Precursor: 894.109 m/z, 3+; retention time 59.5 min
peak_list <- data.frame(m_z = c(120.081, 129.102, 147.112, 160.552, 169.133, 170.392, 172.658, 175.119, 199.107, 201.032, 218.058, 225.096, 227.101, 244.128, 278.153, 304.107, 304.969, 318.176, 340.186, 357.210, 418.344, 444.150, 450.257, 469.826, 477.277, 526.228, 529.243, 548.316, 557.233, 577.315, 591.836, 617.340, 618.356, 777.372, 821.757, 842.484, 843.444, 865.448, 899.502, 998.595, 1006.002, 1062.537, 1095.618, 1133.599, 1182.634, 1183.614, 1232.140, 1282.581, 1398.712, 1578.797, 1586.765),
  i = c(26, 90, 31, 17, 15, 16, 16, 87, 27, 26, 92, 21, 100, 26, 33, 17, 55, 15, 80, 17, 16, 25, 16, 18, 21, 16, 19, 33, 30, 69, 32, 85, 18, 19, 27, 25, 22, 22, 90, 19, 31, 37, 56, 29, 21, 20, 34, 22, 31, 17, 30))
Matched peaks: PE internal at 227.101, b2 at 218.058, y8 at 899.502, y1 at 175.119, y5 at 617.340, PEI internal at 340.186, y10 at 1095.618, y20++ at 1062.537, y23++ at 1232.140, y10++ at 548.316, y11++ at 591.836, y19++ at 1006.002, y13 at 1398.712, b5 at 557.233, y15 at 1586.765, y23+++ at 821.757, PT internal at 199.107, y7 at 842.484, b4 at 444.150, b12 at 1282.581, y16++ at 843.444, y11 at 1182.634, SH internal at 225.096, y22++ at 1183.614, a5 at 529.243, y9 at 998.595, y8++ at 450.257
Sequence: GC[Carbamidomethyl]PEIISHTVGMSESPVGPKPTMLR
Posterior probability: 99%
Other contenders: none
Modified residues: carbamidomethylation on C2
Explained intensity: 63%
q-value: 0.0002
Observed mass: 2679.305 Da

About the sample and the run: The analysed material came from Mus musculus. Experimental condition: material: male germ cells; fraction: fraction 4. Enzymatic digestion was performed using trypsin. Measured on Q Exactive HF (HCD).